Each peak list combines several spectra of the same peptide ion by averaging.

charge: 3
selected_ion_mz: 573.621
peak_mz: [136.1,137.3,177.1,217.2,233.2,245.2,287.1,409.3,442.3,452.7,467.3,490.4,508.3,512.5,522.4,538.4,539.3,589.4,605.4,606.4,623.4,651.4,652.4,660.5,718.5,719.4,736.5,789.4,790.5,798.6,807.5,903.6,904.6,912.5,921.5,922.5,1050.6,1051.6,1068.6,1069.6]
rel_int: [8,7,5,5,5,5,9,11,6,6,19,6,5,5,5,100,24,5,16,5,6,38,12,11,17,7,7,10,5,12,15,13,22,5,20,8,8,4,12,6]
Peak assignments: 467.3 -> y3 +YRE, 538.4 -> y4 +A, 651.4 -> y5 +I, 798.6 -> y6 +F, 912.5 -> y7 +N, 508.3 -> b5, 623.4 -> b6 +D, 736.5 -> b7 +I, 807.5 -> b8 +A, 921.5 -> b9 +N, 1068.6 -> b10 +F, 287.1 -> y2-NH3, 490.4 -> b5-H2O, 605.4 -> b6-H2O, 718.5 -> b7-H2O, 789.4 -> b8-H2O, 903.6 -> b9-H2O, 1050.6 -> b10-H2O, 136.1 -> imm Y, 539.3 -> y4 isotope, 652.4 -> y5 isotope, 719.4 -> b7-H2O isotope, 790.5 -> b8-H2O isotope, 922.5 -> b9 isotope, 1069.6 -> b10 isotope
Top candidate: EAGLHDIANFIAYRE, 0.99
Elemental formula: C77H115N21O24
Intensity explained: 78%
Cleavages seen: 8 of 14
Order not shown by the fragments: E1-H5, Y13-E15

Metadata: Sample species: Zea mays. Fragmentation by HCD. Low-resolution MS/MS; allow 0.5 m/z on fragment masses.